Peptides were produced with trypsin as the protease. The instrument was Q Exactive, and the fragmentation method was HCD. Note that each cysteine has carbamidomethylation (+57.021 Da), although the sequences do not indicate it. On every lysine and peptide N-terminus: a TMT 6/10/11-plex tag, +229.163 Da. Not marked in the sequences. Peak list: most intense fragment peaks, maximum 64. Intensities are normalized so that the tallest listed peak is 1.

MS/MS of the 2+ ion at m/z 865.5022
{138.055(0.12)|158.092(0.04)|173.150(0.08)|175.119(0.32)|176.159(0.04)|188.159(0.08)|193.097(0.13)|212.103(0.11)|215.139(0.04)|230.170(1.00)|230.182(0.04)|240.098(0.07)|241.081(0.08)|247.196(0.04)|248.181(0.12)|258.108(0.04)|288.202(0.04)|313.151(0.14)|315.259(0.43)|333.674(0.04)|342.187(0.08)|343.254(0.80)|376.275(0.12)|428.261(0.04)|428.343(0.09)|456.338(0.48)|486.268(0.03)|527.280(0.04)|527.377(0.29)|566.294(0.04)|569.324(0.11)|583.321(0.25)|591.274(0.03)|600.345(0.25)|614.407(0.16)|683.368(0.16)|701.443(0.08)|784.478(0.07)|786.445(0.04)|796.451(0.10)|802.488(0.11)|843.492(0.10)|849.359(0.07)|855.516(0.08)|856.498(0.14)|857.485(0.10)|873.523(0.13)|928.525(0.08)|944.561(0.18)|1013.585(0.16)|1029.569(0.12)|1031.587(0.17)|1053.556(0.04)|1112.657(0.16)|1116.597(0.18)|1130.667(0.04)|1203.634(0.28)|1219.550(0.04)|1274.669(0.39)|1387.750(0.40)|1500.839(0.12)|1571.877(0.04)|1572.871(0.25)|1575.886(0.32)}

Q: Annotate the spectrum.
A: 175.119 -> y1 | 288.202 -> y2 | 600.345 -> y5 | 786.445 -> y7 | 857.485 -> y8 | 928.525 -> y9 | 1029.569 -> y10 | 1116.597 -> y11 | 1203.634 -> y12 | 1274.669 -> y13 | 1387.750 -> y14 | 343.254 -> b1 | 456.338 -> b2 | 527.377 -> b3 | 614.407 -> b4 | 701.443 -> b5 | 802.488 -> b6 | 873.523 -> b7 | 944.561 -> b8 | 1031.587 -> b9 | 1130.667 -> b10 | 158.092 -> y1-NH3 | 486.268 -> y4-NH3 | 583.321 -> y5-NH3 | 784.478 -> b6-H2O | 855.516 -> b7-H2O | 1013.585 -> b9-H2O | 1112.657 -> b10-H2O | 315.259 -> a1 | 428.343 -> a2 | 856.498 -> precursor-H2O²⁺ | 212.103 -> internal PN | 215.139 -> internal TL | 313.151 -> internal PNT | 230.170 -> cleaved tag

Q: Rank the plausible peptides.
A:
- LLASSTAASVPNTLR - 99%